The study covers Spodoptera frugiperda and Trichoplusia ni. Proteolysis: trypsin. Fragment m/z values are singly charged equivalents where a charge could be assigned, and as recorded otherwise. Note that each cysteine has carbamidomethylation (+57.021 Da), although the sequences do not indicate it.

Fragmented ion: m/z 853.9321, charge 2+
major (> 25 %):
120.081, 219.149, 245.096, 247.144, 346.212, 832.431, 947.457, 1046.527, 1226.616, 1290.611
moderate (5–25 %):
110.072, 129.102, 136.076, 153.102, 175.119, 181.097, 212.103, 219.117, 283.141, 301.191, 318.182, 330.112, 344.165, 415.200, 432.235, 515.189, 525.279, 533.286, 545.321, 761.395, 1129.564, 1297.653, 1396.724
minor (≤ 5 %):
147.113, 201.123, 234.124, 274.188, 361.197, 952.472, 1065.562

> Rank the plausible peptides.
FVVAPM[Oxidation]VDASELAWR
Probability correct: 0.99

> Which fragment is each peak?
120.081 immonium F; 175.119 y1; 219.149 a2; 245.096 internal PM[Oxidation]; 247.144 b2; 344.165 internal PM[Oxidation]V; 346.212 b3; 361.197 y2; 415.200 internal VAPM[Oxidation]; 432.235 y3; 545.321 y4; 761.395 y6; 832.431 y7; 947.457 y8; 1046.527 y9; 1129.564 y10-CH4SO; 1226.616 y11-CH4SO; 1290.611 y11; 1297.653 y12-CH4SO; 1396.724 y13-CH4SO

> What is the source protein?
tRNA-dihydrouridine(16/17) synthase [NAD(P)(+)] (LOC118266732, A0A9R0D0I6, Spodoptera frugiperda), residues 14 to 28 (other genes whose proteins hold it: 2).

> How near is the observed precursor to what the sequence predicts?
By calculation the m/z is 853.9322, which means an error of -0.1 ppm.

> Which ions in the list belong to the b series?
b2 and b3.